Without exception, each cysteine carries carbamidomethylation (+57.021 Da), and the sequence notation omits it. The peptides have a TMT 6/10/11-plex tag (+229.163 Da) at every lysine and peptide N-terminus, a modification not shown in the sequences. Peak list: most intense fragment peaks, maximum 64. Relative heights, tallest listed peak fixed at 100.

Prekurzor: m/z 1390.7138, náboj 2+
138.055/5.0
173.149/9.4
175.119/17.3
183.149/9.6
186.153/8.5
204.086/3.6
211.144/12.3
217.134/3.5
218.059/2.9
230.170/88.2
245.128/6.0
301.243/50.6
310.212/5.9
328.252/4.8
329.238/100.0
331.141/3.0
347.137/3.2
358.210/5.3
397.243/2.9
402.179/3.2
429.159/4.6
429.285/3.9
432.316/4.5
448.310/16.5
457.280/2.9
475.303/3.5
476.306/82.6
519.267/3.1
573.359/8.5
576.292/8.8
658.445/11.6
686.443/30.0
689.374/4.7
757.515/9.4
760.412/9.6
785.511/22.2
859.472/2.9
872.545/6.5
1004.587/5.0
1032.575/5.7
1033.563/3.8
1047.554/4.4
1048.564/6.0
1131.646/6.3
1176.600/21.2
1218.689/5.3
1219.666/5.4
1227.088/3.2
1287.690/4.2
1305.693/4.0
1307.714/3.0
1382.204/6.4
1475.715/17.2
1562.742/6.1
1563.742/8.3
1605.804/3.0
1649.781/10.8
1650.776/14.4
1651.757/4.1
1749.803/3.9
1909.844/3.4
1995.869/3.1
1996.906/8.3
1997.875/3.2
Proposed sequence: VFPLVSCVSSPSDESTVALGCLAR
ID confidence: 99%
Next best: -
Molecular formula: C117[13C]4H199N30[15N]O39S2
Precursor error: +1.5 ppm
Backbone bonds with an ion: 18 of 23
Measured neutral mass: 2779.413 Da
Order not fixed by the main ion series: P11-D13, S15-T16, C21-A23
Peak labels: {"y1": 175.119, "y4": 519.267, "y5": 576.292, "y6": 689.374, "y7": 760.412, "y8": 859.472, "y10": 1047.554, "y11": 1176.600, "y14": 1475.715, "y15": 1562.742, "y16": 1649.781, "b1": 329.238, "b2": 476.306, "b3": 573.359, "b4": 686.443, "b5": 785.511, "b6": 872.545, "b7": 1032.575, "b8": 1131.646, "b10": 1305.693, "b10-H2O": 1287.690, "a1": 301.243, "a2": 448.310, "a4": 658.445, "a5": 757.515, "precursor-NH3^2": 1382.204, "internal PL-CO": 183.149, "internal PL": 211.144, "internal FP-CO": 217.134, "internal GC": 218.059, "internal FP": 245.128, "internal PLV": 310.212, "internal LGC": 331.141, "internal VSC": 347.137, "internal FPL": 358.210, "internal PLVS": 397.243, "internal ALGC": 402.179, "internal PSDE": 429.159, "internal FPLV": 457.280, "cleaved tag": 230.170, "y15 M+1": 1563.742, "y16 M+1": 1650.776}

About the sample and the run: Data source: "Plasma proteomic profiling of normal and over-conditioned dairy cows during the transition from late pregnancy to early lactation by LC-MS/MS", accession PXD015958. The sample is from Bos taurus. The sample: strain: Holstein; material: blood plasma. Enzyme: trypsin. Acquisition was done on Q Exactive Plus.